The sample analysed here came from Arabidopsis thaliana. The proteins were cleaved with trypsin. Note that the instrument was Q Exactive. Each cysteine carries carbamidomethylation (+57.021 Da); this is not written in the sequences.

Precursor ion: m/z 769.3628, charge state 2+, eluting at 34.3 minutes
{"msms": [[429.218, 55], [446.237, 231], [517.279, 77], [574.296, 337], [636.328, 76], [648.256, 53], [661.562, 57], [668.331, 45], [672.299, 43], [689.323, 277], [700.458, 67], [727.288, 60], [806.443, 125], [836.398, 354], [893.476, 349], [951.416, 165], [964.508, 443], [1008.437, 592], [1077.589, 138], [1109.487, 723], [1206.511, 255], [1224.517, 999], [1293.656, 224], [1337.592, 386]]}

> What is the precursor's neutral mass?
1536.711 Da [(m/z − 1.00728) × 2].

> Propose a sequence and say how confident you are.
SLLDTGDFDGANQGK
Posterior probability: 99%

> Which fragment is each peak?
446.237 y4 | 517.279 y5 | 574.296 y6 | 672.299 y7-17 | 689.323 y7 | 836.398 y8 | 951.416 y9 | 1008.437 y10 | 1109.487 y11 | 1224.517 y12 | 1337.592 y13

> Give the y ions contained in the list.
y4, y5, y6, y7, y8, y9, y10, y11, y12 and y13.